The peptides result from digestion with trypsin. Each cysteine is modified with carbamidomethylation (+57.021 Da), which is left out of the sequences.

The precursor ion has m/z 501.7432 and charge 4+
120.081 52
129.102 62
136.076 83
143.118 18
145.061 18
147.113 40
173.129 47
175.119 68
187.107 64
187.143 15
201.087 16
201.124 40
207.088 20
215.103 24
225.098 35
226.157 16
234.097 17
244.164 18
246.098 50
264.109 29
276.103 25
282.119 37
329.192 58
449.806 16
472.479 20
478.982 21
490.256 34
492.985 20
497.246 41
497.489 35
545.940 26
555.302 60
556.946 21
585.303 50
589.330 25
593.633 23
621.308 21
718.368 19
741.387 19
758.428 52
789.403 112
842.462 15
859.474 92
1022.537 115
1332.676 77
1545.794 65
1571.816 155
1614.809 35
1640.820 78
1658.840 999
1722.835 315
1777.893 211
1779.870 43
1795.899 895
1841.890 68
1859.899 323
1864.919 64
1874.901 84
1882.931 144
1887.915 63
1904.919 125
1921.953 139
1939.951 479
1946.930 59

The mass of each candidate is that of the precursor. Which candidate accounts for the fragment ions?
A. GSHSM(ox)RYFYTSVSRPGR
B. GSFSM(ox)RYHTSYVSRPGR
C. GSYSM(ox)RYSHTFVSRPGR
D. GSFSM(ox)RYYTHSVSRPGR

Which one? A, GSHSM(ox)RYFYTSVSRPGR. Matched b and y ions per candidate: 13 for A, 6 for B, 5 for C and 6 for D.

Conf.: confident, 99%
Interpreted peaks:
1658.840,y14-CH4SO
1795.899,y15-CH4SO
1859.899,y15
1722.835,y14
1571.816,y13-CH4SO
1882.931,y16-CH4SO
1022.537,y9
859.474,y8
136.076,immonium Y
1332.676,y11
1841.890,y15-H2O
175.119,y1
555.302,y5-NH3
1946.930,y16
329.192,y3
758.428,y7
120.081,immonium F
585.303,y10++
282.119,b3
497.489,precursor-NH3++++
264.109,b3-H2O
545.940,y13+++
145.061,b2